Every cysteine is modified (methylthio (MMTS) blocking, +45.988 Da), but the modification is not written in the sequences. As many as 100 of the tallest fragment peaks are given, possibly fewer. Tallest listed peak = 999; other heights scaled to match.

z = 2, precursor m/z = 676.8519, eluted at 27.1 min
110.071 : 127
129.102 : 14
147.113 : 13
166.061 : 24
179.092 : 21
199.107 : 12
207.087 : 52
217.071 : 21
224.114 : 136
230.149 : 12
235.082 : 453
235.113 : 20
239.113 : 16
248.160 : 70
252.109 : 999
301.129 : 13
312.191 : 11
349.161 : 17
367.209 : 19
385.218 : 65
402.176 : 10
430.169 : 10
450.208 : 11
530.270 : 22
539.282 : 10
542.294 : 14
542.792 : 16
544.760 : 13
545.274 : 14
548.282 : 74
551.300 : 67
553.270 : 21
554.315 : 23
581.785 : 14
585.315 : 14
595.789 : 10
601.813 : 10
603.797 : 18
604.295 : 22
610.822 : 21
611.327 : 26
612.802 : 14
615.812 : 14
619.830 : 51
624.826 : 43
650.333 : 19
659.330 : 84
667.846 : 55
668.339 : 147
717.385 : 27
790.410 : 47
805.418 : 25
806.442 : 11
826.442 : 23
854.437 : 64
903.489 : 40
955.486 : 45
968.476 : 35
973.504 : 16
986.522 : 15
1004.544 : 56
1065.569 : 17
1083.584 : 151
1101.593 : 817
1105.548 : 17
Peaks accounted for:
m/z 147.113: y(1)+ +K
m/z 248.160: y(2)+ +T
m/z 385.218: y(3)+ +H
m/z 548.282: y(4)+ +Y
m/z 790.410: y(6)+ +IE
m/z 903.489: y(7)+ +L
m/z 1004.544: y(8)+ +T
m/z 1101.593: y(9)+ +P
m/z 551.300: y(9)++
m/z 619.830: y(10)++ +H
m/z 252.109: b(2)+ +NH
m/z 349.161: b(3)+ +P
m/z 450.208: b(4)+ +T
m/z 805.418: b(7)+ +LIE
m/z 968.476: b(8)+ +Y
m/z 1105.548: b(9)+ +H
m/z 553.270: b(9)++
m/z 603.797: b(10)++ +T
m/z 129.102: y(1)-H2O+
m/z 230.149: y(2)-H2O+
m/z 367.209: y(3)-H2O+
m/z 530.270: y(4)-H2O+
m/z 986.522: y(8)-H2O+
m/z 1083.584: y(9)-H2O+
m/z 542.294: y(9)-H2O++
m/z 542.792: y(9)-NH3++
m/z 610.822: y(10)-H2O++
m/z 235.082: b(2)-NH3+
m/z 544.760: b(9)-NH3++
m/z 224.114: a(2)+
m/z 667.846: precursor-H2O++
m/z 668.339: precursor-NH3++
m/z 199.107: PT internal
m/z 239.113: HT internal
m/z 301.129: YH internal
m/z 312.191: PTL internal
m/z 402.176: YHT internal
m/z 430.169: EYH internal
m/z 554.315: PTLIE internal
m/z 717.385: PTLIEY internal
m/z 110.071: imm H
m/z 604.295: b(10)++ isotope
m/z 611.327: y(10)-H2O++ isotope
Possible sequences:
1. NHPTLIEYHTK | 99%
Mods: none
Precursor error: +0.6 ppm
Matched intensity: 87%
Bonds covered: 9 of 10
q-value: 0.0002
Protein's organism: Rattus norvegicus
Observed mass: 1351.689 Da
Order not shown by the fragments: I6-E7

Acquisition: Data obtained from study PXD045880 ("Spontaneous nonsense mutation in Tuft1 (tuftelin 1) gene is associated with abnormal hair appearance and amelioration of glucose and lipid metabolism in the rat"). The material is from Rattus norvegicus. Recorded for this sample: strain: BXH6 recombinant inbred; material: liver; genotype: wild type. The sample was digested using trypsin. Spectra from Orbitrap Exploris 480, fragmentation method HCD.